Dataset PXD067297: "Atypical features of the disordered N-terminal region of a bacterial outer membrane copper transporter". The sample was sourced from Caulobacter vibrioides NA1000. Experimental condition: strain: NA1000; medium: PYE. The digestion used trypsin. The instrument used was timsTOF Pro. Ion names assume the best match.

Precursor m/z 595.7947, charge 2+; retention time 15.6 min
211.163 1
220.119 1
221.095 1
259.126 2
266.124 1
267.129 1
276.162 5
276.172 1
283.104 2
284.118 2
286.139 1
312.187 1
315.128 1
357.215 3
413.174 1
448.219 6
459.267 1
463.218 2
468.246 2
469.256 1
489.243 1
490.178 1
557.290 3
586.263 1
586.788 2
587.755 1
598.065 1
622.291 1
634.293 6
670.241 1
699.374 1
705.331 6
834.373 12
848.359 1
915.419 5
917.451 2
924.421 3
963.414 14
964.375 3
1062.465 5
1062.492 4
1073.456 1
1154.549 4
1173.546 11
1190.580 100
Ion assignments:
276.162 y2
357.215 b3
448.219 y4
468.246 b4-H2O
557.290 b5
586.788 p-H2O^2
634.293 y5
705.331 y6
834.373 y7
915.419 b8
963.414 y8
1062.492 y9
1190.580 p
Interpretation: KVEEAWGDTR
Certainty: very strong
Alternatives: nothing close
PTMs: none
Elemental formula: C51H79N15O18
Calculated mass: 1189.5728 Da